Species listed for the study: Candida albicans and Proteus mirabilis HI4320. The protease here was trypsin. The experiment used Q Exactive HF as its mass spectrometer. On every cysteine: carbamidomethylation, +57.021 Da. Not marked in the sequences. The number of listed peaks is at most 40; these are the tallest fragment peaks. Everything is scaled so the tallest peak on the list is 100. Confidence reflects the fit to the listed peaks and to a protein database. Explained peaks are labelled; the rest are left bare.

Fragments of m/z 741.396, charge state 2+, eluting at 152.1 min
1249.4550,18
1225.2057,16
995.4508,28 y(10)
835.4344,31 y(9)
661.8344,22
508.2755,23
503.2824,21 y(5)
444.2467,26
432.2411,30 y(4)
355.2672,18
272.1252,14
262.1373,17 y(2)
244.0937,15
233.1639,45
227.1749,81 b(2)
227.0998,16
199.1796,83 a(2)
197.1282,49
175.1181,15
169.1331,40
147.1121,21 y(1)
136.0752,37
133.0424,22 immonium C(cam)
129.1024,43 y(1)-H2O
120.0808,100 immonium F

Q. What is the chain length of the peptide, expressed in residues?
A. Residues: 14.

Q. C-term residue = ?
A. Residue: lysine (K).

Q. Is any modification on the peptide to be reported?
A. No reportable modification.

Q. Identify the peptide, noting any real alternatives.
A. {"ILFICGGAFAGLDK": "99%"}

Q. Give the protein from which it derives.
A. ATP-dependent Clp protease ATP-binding subunit ClpX (clpX, B4EU54, Proteus mirabilis), residues 243 to 256.